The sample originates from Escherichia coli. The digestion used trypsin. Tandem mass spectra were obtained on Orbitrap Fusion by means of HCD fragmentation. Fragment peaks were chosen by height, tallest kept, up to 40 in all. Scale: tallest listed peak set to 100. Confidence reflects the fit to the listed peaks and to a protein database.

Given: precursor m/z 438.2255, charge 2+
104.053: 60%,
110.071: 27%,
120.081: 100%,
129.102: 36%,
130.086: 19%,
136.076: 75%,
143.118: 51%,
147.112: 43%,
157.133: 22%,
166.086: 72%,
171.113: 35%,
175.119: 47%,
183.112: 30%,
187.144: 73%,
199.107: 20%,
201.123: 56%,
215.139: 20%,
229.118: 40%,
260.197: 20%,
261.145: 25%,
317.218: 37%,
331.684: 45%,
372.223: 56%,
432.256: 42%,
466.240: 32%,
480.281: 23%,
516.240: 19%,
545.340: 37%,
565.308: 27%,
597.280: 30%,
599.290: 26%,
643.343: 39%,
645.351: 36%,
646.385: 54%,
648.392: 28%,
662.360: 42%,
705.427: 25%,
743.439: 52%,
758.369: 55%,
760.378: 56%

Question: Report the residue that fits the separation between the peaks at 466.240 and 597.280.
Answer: Here the gap is 131.040, a match for methionine (M) with its residue mass of 131.040.

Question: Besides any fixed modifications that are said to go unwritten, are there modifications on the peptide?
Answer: No.

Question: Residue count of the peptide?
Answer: Number of residues: 7.

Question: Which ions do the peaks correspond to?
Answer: 166.09 y1+, 201.12 b2+, 466.24 b4+, 597.28 b5+, 758.37 y6-H2O+, 183.11 b2-H2O+, 104.05 M immonium, 110.07 H immonium, 120.08 F immonium

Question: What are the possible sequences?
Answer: VTHQMLF
P(correct): 90%

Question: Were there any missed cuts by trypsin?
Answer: The peptide contains none.

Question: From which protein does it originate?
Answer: Bifunctional aspartokinase/homoserine dehydrogenase 1 (thrA, P00561), residues 454 to 460.

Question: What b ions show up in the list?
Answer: b2, b4 and b5.

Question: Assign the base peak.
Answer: The m/z 120.081 peak is F immonium, meaning the immonium ion of phenylalanine.